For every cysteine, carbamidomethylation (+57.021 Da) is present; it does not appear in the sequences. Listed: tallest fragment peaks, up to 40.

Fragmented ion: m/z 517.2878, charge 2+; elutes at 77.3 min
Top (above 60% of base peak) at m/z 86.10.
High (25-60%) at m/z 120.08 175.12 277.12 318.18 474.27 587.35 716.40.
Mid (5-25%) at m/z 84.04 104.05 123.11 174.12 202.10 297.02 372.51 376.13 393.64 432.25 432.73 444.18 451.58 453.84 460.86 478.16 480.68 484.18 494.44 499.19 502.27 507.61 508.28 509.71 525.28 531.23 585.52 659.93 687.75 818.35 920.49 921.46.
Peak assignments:
175.12	y1 +R
474.27	y4 +DAL
587.35	y5 +L
716.40	y6 +E
920.49	y8 +GF
318.18	b3 +LGF
508.28	prec-18^2+
84.04	imm. E-18
86.10	imm. L/I
120.08	imm. F
ID: LGFELDALR, firm
Modifications: none
Chemical formula: C47H76N12O14
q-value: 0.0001
Source protein: Phosphoribosylformylglycinamidine synthase subunit PurS (purS, I3R6S5)
Taxon: Haloferax mediterranei
Stretches of unproven order: G2-F3, D6-L8

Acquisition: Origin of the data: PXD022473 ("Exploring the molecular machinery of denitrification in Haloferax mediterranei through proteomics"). The biological source of the sample is Haloferax mediterranei ATCC 33500. Experimental condition: strain: R-4 (ATCC 33500); material: membrane fraction (detergent micelles); genotype: wild type; treatment: anaerobic with 50 mM nitrate (denitrifying); time: 6 days anaerobic incubation; medium: 20% salt water with 0.5% yeast extract; extract: Triton X-100 solubilised membrane proteins; method: reversed-phase peptide LC, positive ESI QTOF, Auto MS/MS. Proteolysis was carried out with trypsin. Fragmented using CID.